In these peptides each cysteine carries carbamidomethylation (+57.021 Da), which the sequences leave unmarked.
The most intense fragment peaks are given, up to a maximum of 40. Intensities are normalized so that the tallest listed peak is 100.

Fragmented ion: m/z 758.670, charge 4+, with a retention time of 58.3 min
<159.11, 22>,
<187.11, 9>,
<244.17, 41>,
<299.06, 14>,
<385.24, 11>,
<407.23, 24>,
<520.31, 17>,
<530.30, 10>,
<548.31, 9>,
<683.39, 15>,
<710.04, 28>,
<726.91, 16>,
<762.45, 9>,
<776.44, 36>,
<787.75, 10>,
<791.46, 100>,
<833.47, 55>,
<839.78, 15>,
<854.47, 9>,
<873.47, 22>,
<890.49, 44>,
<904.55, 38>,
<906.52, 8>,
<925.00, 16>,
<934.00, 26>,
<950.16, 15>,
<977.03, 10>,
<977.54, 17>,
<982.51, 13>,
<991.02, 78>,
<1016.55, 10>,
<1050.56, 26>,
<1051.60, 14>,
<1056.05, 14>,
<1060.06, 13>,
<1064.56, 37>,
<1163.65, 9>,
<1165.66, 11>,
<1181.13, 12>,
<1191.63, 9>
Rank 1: LLQRDVEIRLESVNNSNFIGTILYPK
P(correct): 0.99
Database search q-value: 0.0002
From protein: Staphylococcal nuclease domain-containing protein 1 (Tudor-SN, Q9W0S7)
Protein positions: 261-286
Protein's organism: Drosophila melanogaster
Precursor neutral mass: 3030.651 Da
Interpreted peaks:
<159.11, 22> (int. SV-CO),
<187.11, 9> (int. SV),
<244.17, 41> (y2+),
<299.06, 14> (n/a),
<385.24, 11> (int. IGTI),
<407.23, 24> (y3+),
<520.31, 17> (y4+),
<530.30, 10> (n/a),
<548.31, 9> (n/a),
<683.39, 15> (b11++),
<710.04, 28> (b18+++),
<726.91, 16> (b12++),
<762.45, 9> (n/a),
<776.44, 36> (b13++),
<787.75, 10> (n/a),
<791.46, 100> (y7+),
<833.47, 55> (b14++),
<839.78, 15> (n/a),
<854.47, 9> (b7+),
<873.47, 22> (n/a),
<890.49, 44> (b15++),
<904.55, 38> (y8+),
<906.52, 8> (n/a),
<925.00, 16> (b16-H2O++),
<934.00, 26> (b16++),
<950.16, 15> (n/a),
<977.03, 10> (n/a),
<977.54, 17> (n/a),
<982.51, 13> (b17-NH3++),
<991.02, 78> (b17++),
<1016.55, 10> (n/a),
<1050.56, 26> (n/a),
<1051.60, 14> (n/a),
<1056.05, 14> (b18-NH3++),
<1060.06, 13> (n/a),
<1064.56, 37> (b18++),
<1163.65, 9> (n/a),
<1165.66, 11> (y10+),
<1181.13, 12> (n/a),
<1191.63, 9> (b21-NH3++)

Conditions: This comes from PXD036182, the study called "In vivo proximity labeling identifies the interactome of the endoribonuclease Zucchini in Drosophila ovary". The sample material stems from Drosophila melanogaster. Experimental condition: material: ovary; extract: streptavidin-enriched biotinylated peptides. Proteins were proteolysed with trypsin. Mass spectrometer Orbitrap Eclipse, fragmentation HCD.